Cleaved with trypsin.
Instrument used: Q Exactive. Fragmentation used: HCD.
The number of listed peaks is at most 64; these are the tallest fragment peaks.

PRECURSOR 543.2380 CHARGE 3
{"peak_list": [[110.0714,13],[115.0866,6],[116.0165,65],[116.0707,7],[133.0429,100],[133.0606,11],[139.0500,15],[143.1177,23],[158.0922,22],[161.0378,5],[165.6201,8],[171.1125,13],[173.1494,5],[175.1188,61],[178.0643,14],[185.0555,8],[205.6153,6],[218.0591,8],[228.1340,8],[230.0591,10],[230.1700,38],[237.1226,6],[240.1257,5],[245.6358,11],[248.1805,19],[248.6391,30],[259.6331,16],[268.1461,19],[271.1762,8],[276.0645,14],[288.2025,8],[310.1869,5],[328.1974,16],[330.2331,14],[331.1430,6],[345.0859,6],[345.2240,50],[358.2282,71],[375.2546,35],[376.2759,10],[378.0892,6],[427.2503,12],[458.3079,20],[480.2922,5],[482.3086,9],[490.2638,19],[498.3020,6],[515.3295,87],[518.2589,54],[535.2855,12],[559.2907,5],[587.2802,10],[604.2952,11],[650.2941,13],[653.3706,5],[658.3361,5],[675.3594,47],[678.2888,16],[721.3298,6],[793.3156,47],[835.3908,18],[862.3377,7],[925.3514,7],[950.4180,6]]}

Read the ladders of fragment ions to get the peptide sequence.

The precursor at m/z 543.2380, charge 3+, has a neutral mass of 1626.692 Da.

Reading from the C-terminal end, the y series starts at water plus a proton (19.018):
y1 175.1188: +156.1010 = R
y2 288.2025: +113.0837 = L/I
y3 345.2240: +57.0215 = G
y4 458.3079: +113.0839 = L/I
y5 515.3295: +57.0216 = G
y6 675.3594: +160.0299 = C(+57.02)
y7 835.3908: +160.0314 = C(+57.02)
y8 950.4180: +115.0272 = D
End of the y ladder to MH+: 677.28 = a gap (residues unknown)

From the N-terminus, the b series, with one proton (1.007) as its origin:
b1 358.2282: +357.2209 = Q with the terminal +229.16
b2 518.2589: +160.0307 = C(+57.02)
b3 678.2888: +160.0299 = C(+57.02)
b4 793.3156: +115.0268 = D

Answer: the peptide is [TMT6plex]-QC[Carbamidomethyl]C[Carbamidomethyl]DC[Carbamidomethyl]C[Carbamidomethyl]GLGLR, with calculated mass 1626.694 Da. The ladders do not distinguish L from I.

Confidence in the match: very strong
Explained peaks:
imm. C(cam) 133.0429
y5 515.3295
b1 358.2282
y1 175.1188
b2 518.2589
y3 345.2240
y6 675.3594
b4 793.3156
whole tag 230.1700
int. GL-CO 143.1177
y1-NH3 158.0922
y4 458.3079
a2 490.2638
y7 835.3908
y3-NH3 328.1974
b3 678.2888
int. C[Carbamidomethyl]D 276.0645
a1 330.2331
int. GL 171.1125
a3 650.2941
int. C[Carbamidomethyl]G 218.0591
int. GLG 228.1340
y2 288.2025
y2-NH3 271.1762
int. C[Carbamidomethyl]GL 331.1430
y8 950.4180
int. C[Carbamidomethyl]C[Carbamidomethyl]G 378.0892
y5-NH3 498.3020
y6-NH3 658.3361